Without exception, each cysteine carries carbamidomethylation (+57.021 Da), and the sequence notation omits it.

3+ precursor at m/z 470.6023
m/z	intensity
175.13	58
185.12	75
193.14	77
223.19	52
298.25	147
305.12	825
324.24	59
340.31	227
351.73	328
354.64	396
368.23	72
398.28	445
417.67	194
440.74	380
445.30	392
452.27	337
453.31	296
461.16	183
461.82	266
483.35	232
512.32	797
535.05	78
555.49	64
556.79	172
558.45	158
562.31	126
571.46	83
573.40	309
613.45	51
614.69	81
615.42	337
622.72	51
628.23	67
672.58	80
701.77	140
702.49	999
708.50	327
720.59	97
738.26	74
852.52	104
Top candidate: HIGGFPVSGLFLR[Label:13C(6)15N(4)]
Conf.: very strong
Molecular formula: C61[13C]6H102N14[15N]4O15; Explained intensity: 64%; Cleavages seen: 8 of 12; Protein match: Probable malate:quinone oxidoreductase 1 (mqo1, P65421); Protein positions: 261-273; Taxon: Staphylococcus aureus; Residues the ladder does not order: H1-F5
Peak annotations:
y1	185.12
y2	298.25
b6^2	305.12
y6^2	351.73
b7^2	354.64
b8^2	398.28
y3	445.30
b10^2	483.35
b5	512.32
b11^2	556.79
y4	558.45
y11-18^2	571.46
b12^2	613.45
y5	615.42
y6	702.49
b7	708.50
b9	852.52

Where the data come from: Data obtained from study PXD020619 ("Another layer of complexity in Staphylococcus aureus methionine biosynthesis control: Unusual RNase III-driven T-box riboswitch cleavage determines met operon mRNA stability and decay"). Derived from Staphylococcus aureus subsp. aureus str. Newman. Conditions of this sample: strain: Newman; material: cells; medium: chemically defined medium without methionine; treatment: methionine addition after methionine deprivation; dose: 10 mM methionine. The protease here was trypsin. MS2 resolution: low (0.5 m/z tolerance).